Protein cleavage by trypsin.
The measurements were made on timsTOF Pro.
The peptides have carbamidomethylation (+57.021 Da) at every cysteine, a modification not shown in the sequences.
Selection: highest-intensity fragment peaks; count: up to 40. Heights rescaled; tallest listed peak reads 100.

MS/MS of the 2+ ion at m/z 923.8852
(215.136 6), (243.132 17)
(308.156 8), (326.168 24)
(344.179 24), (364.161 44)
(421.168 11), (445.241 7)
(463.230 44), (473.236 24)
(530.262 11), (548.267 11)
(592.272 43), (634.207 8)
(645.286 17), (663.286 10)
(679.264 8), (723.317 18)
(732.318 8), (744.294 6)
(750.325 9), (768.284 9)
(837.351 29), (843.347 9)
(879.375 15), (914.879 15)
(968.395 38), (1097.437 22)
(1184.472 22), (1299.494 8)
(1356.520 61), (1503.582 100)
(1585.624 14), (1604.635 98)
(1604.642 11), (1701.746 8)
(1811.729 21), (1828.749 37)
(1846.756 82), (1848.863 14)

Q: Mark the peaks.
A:
  215.136 a_2
  243.132 b_2
  326.168 b_3-H2O
  344.179 b_3
  364.161 y_3
  421.168 internal-TFGD
  463.230 y_4
  473.236 b_4-H2O
  530.262 b_5-H2O
  548.267 b_5
  592.272 y_5
  645.286 b_6-H2O
  663.286 b_6
  723.317 y_6
  732.318 b_7-H2O
  750.325 b_7
  837.351 y_7
  879.375 b_8
  914.879 precursor-H2O^2
  968.395 y_8
  1097.437 y_9
  1184.472 y_10
  1299.494 y_11
  1356.520 y_12
  1503.582 y_13
  1604.642 y_14
  1846.756 precursor

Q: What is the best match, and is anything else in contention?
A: EITFGDSEMNMEVCGK
P(correct): 0.99